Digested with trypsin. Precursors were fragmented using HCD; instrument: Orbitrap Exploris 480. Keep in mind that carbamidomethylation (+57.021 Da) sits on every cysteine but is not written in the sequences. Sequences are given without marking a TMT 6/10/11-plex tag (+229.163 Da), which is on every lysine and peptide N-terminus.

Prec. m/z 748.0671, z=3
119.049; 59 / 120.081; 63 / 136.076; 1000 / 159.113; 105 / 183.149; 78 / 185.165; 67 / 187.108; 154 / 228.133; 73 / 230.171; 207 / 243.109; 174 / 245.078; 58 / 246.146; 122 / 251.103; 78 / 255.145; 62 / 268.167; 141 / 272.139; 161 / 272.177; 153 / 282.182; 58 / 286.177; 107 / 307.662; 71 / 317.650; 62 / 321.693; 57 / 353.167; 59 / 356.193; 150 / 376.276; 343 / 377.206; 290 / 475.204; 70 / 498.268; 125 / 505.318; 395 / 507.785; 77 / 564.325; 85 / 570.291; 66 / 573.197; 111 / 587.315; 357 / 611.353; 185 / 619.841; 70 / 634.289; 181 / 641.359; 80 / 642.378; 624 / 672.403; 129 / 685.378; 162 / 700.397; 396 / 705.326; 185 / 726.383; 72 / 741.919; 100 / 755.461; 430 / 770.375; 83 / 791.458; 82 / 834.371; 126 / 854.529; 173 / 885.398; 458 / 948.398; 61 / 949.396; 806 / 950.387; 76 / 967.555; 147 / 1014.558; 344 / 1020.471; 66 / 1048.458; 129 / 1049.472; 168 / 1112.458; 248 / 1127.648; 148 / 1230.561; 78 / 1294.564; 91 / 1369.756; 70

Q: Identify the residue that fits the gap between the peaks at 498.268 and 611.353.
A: Taking the difference yields 113.085, in agreement with leucine or isoleucine (L/I), residue mass 113.084.

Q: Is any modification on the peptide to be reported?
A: No modifications to list.

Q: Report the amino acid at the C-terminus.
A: R, arginine.

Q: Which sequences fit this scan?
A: GWNIPIGLLYCDLPEPR, secure, 99%

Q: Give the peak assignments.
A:
* 272.18 = y2
* 498.27 = y4
* 611.35 = y5
* 726.38 = y6
* 1049.47 = y8
* 587.32 = b3
* 700.40 = b4
* 967.56 = b7
* 255.15 = y2-NH3
* 570.29 = b3-NH3
* 672.40 = a4
* 268.17 = int. PIG
* 136.08 = Imm-Y
* 230.17 = cleaved tag

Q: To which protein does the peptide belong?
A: Serotransferrin (TF, P02787), residues 146 to 162.

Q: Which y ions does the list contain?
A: y2, y4, y5, y6 and y8.

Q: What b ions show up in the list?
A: b3, b4 and b7.